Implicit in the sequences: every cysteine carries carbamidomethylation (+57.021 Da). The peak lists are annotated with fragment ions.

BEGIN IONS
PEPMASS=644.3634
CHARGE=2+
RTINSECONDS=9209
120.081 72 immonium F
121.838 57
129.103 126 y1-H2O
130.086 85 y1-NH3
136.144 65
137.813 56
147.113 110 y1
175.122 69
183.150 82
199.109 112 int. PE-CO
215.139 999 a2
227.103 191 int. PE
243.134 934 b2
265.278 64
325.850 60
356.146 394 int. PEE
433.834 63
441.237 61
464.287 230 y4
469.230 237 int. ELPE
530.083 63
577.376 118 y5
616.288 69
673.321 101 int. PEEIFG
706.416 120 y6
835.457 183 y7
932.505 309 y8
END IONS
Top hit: LELPEEIFGIK, probability 99%
Mods: none
Formula: C61H98N12O18
Protein: Na(+)-translocating NADH-quinone reductase subunit F (nqrF, B4EUT9)
Species: Proteus mirabilis
Observed mass: 1286.712 Da
Residues the ladder does not order: L1-E2, F8-I10

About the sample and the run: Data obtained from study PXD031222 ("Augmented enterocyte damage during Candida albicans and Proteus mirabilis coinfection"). Species listed for the study: Candida albicans and Proteus mirabilis HI4320. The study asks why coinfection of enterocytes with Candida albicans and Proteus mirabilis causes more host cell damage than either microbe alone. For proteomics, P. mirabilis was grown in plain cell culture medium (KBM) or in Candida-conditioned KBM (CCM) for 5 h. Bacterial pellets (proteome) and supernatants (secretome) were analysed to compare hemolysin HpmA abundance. The sample: strain: HI4320; medium: KBM cell culture medium; treatment: none (unconditioned medium); time: 5 h. Digestion was done with trypsin. Data acquired on Q Exactive HF.